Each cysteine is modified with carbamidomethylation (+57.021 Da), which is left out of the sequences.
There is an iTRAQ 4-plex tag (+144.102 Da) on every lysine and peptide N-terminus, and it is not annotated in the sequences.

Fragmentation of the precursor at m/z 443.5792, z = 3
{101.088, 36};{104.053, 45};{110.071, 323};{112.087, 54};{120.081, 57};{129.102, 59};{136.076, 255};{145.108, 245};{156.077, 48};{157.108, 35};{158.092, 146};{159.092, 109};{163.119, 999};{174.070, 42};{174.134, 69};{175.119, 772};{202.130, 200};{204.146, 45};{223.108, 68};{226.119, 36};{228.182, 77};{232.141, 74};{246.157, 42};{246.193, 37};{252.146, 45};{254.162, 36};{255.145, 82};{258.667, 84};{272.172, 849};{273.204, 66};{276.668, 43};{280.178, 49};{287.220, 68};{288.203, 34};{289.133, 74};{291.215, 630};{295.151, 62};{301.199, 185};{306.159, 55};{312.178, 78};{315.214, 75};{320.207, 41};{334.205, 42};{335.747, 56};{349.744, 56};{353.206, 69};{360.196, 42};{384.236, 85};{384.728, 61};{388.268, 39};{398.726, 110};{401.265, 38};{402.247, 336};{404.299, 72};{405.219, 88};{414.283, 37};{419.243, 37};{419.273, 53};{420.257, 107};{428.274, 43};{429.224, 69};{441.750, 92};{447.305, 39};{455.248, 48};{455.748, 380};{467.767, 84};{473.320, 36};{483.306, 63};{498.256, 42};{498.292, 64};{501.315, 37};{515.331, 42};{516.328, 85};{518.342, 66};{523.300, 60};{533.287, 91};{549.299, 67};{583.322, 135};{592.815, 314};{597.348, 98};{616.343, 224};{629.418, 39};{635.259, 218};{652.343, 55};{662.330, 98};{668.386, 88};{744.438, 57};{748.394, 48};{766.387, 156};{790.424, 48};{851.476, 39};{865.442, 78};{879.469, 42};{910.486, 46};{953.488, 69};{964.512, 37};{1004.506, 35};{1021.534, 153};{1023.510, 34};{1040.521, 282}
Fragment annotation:
y1 +R	175.12
y2 +M	306.16
y3 +I	419.24
y4 +N	533.29
y5 +E	662.33
y6++ +K	467.77
y6+++	312.18
y7++ +Y	549.30
b1 +S	232.14
b3++ +YK	334.21
b4++ +E	398.73
b5 +N	910.49
b5++	455.75
y1-H2O	157.11
y1-NH3	158.09
y2-NH3	289.13
a1	204.15
Imm-M	104.05
Imm-R-NH3	112.09
Imm-Y	136.08
whole tag	145.11
Suggested sequence: SYKENIMR 99%
Modifications: only the fixed ones; Formula: C52[13C]6H97N15[15N]2O16S; Intensity explained: 25%; Bonds covered: 7 of 7; Observed mass: 1327.716 Da; Order taken from the database: none

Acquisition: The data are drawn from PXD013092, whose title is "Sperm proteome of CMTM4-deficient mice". The sample originates from Mus musculus. Sample conditions: material: sperm; itraq mix: Cmtm4 knockout and wild type. Peptides were generated by digestion with trypsin. Analysis was carried out on Q Exactive.